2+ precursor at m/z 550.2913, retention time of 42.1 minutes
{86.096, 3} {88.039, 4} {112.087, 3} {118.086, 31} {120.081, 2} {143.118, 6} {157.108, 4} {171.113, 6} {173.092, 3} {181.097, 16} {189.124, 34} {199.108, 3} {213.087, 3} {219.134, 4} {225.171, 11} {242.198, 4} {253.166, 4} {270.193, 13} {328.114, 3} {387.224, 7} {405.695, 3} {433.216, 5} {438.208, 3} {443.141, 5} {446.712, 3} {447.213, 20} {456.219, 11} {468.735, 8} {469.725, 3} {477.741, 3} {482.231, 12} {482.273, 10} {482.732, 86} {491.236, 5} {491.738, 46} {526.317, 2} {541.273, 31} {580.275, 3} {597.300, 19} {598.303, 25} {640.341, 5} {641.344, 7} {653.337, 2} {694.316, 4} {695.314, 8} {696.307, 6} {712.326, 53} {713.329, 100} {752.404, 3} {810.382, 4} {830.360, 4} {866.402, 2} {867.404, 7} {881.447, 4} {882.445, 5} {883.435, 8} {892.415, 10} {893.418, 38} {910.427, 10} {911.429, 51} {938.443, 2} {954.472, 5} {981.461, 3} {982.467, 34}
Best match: RLNPDGVETV
Match confidence: 0.90
Formula: C46H78N14O17
Theoretical neutral mass: 1098.5669 Da
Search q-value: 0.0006
Source protein: Microtubule-actin cross-linking factor 1, isoforms 6/7 (MACF1, O94854)
Protein positions: 771-780
Taxon: Homo sapiens
Measured neutral mass: 1098.568 Da
Residues the ladder does not order: R1-L2, N3-G6
Marked peaks: y1 at 118.086, y2 at 219.134, b2 at 270.193, b6 at 653.337, b7 at 752.404, b8 at 881.447, b2-NH3 at 253.166, a2 at 242.198, L/I immonium at 86.096, D immonium at 88.039, R-NH3 immonium at 112.087, b8 13C at 882.445
Probably co-isolated: RLPDDDPTAV, charge 2, m/z 549.78; its peaks: y2 at 189.124, y4 at 387.224, b4 at 482.273, b5 at 597.300, b6 at 712.326, b8 at 910.427, b9 at 981.461

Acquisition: Sample from Homo sapiens. Sample details: run type: fraction series; strain: SK-N-MC expressing HLA-A*02:01; material: cells; health: Ewing sarcoma; treatment: interferon gamma; dose: 100 IU/mL; time: 24 h; extract: HLA class I peptides (bb7.2 immunoprecipitation); fraction: 3. The peptides went into the measurement without being digested by a protease. MS/MS on Orbitrap Fusion, fragmentation by HCD.